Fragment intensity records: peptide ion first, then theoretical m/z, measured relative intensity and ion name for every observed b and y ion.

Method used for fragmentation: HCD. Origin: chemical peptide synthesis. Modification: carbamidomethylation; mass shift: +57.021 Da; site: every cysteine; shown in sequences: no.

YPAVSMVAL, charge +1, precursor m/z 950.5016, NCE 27
261.12|10 = b2
332.16|31 = b3
431.23|45 = b4
518.26|19 = b5
649.30|59 = b6
748.37|100 = b7
819.41|50 = b8

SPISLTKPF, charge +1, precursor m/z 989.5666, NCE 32
185.09|31 = b2
263.14|78 = y2
298.18|83 = b3
385.21|100 = b4
391.23|35 = y3
492.28|15 = y4
498.29|37 = b5
599.34|45 = b6
727.43|29 = b7

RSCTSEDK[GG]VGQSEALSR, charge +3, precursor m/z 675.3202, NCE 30
175.12|3 = y1
262.15|6 = y2
375.24|4 = y3
404.17|4 = b3
446.27|9 = y4
473.75|2 = y9(2+)
505.22|7 = b4
539.73|18 = b8(2+)
589.27|12 = b9(2+)
592.25|8 = b5
594.82|4 = y10(2+)
617.78|3 = b10(2+)
652.33|1 = y11(2+)
662.35|34 = y6
681.81|5 = b11(2+)
721.29|17 = b6
725.32|1 = b12(2+)
789.84|1 = b13(2+)
790.41|14 = y7
825.36|1 = b14(2+)
836.32|27 = b7
847.43|100 = y8
946.50|23 = y9
1078.46|8 = b8
1177.53|3 = b9
1234.55|1 = b10

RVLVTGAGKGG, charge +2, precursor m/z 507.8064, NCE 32
133.06|4 = y2
256.18|2 = b2
261.16|15 = y3
318.18|9 = y4
349.22|1 = b7(2+)
369.26|5 = b3
389.21|3 = y5
441.78|2 = b9(2+)
446.24|4 = y6
468.33|16 = b4
470.29|28 = b10(2+)
547.28|4 = y7
569.38|11 = b5
626.40|26 = b6
646.35|2 = y8
697.44|60 = b7
754.46|100 = b8
858.50|2 = y10
882.55|5 = b9

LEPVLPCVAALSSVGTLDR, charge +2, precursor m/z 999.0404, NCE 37
175.12|21 = y1
243.13|24 = b2
290.15|2 = y2
340.19|14 = b3
403.23|2 = y3
439.26|12 = b4
504.28|2 = y4
552.34|4 = b5
561.30|8 = y5
660.37|5 = y6
723.37|3 = y14(2+)
747.40|7 = y7
834.43|19 = y8
947.52|15 = y9
1018.55|19 = y10
1089.59|29 = y11
1188.66|13 = y12
1348.69|9 = y13
1445.74|100 = y14
1558.83|9 = y15
1657.89|1 = y16
1754.95|2 = y17

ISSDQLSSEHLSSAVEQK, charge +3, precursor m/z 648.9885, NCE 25
147.11|4 = y1
201.12|62 = b2
275.17|8 = y2
403.18|6 = b4
404.21|4 = y3
499.77|4 = y9(2+)
503.28|2 = y4
531.24|8 = b5
542.75|4 = b10(2+)
599.29|4 = b11(2+)
607.80|6 = y11(2+)
644.33|4 = b6
651.32|36 = y12(2+)
661.35|6 = y6
707.86|26 = y13(2+)
748.38|13 = y7
771.89|11 = y14(2+)
829.41|15 = y15(2+)
835.90|2 = b16(2+)
861.47|6 = y8
872.92|100 = y16(2+)
916.44|100 = y17(2+)
998.53|4 = y9
1084.49|2 = b10
1214.60|2 = y11
1301.63|4 = y12

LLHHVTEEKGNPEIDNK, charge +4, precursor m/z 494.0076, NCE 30
147.11|45 = y1
227.18|50 = b2
251.15|38 = b4(2+)
261.16|11 = y2
300.68|20 = b5(2+)
351.21|37 = b6(2+)
364.23|37 = b3
415.73|51 = b7(2+)
480.25|100 = b8(2+)
501.29|63 = b4
507.76|16 = y9(2+)
572.29|25 = y10(2+)
582.95|29 = y15(3+)
600.36|78 = b5
620.65|24 = y16(3+)
636.81|22 = y11(2+)
687.33|32 = y12(2+)
701.41|27 = b6
805.39|22 = y14(2+)
830.45|38 = b7
959.49|15 = b8

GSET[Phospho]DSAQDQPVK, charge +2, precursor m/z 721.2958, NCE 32
145.06|11 = b2
147.11|32 = y1
246.18|8 = y2
343.23|100 = y3
471.29|22 = y4
570.14|6 = b5
586.32|35 = y5
714.38|43 = y6
785.42|53 = y7
872.45|73 = y8
987.47|41 = y9
1168.49|4 = y10

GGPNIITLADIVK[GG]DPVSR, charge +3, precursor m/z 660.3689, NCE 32
175.12|6 = y1
212.10|31 = b3
229.64|2 = y4(2+)
262.15|8 = y2
326.15|14 = b4
408.22|11 = y6(2+)
439.23|25 = b5
457.76|23 = y7(2+)
458.27|100 = y4
514.30|21 = y8(2+)
552.31|8 = b6
571.81|3 = y9(2+)
573.30|54 = y5
607.33|11 = y10(2+)
653.36|5 = b7
663.87|11 = y11(2+)
714.40|15 = y12(2+)
770.94|14 = y13(2+)
815.44|83 = y6
827.48|5 = y14(2+)
914.51|67 = y7
952.51|8 = b10
1027.59|19 = y8
1065.59|6 = b11
1142.62|31 = y9
1213.65|25 = y10
1326.74|9 = y11
1427.79|6 = y12

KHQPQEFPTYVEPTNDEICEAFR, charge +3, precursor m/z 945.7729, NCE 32
175.12|45 = y1
266.16|27 = b2
322.19|26 = y2
393.22|37 = y3
394.22|59 = b3
448.22|19 = b7(2+)
496.75|15 = b8(2+)
522.27|23 = y4
547.27|39 = b9(2+)
628.81|53 = b10(2+)
676.30|75 = y11(2+)
678.34|31 = b11(2+)
682.30|77 = y5
742.86|18 = b12(2+)
748.37|24 = b6
795.38|42 = y6
895.44|67 = b7
924.42|57 = y7
1039.45|35 = y8
1093.54|16 = b9
1153.49|44 = y9
1254.54|22 = y10
1256.61|19 = b10
1351.59|100 = y11
1355.67|9 = b11
1480.64|10 = y12
1484.72|10 = b12

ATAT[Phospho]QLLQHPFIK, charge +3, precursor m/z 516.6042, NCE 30
147.11|75 = y1
173.09|100 = b2
260.20|44 = y2
441.76|22 = y7(2+)
498.31|16 = y8(2+)
504.32|99 = y4
641.38|43 = y5
738.88|21 = y12(2+)
769.44|47 = y6
882.52|35 = y7
995.60|27 = y8

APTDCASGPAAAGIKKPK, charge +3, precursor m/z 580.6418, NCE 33
147.11|100 = y1
169.10|59 = b2
244.17|78 = y2
372.26|22 = y3
490.82|41 = y10(2+)
500.36|21 = y4
562.84|29 = y12(2+)
598.36|46 = y13(2+)
670.46|81 = y6
678.38|41 = y14(2+)
735.89|68 = y15(2+)
741.50|56 = y7
760.29|58 = b8
786.41|83 = y16(2+)
812.54|45 = y8
928.38|37 = b10
1037.65|26 = y11

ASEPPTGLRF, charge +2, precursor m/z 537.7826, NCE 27
159.08|3 = b2
166.09|5 = y1
288.12|1 = b3
322.19|1 = y2
345.70|9 = y6(2+)
394.23|100 = y7(2+)
492.29|3 = y4
593.34|2 = y5
690.39|16 = y6
787.45|33 = y7
916.49|2 = y8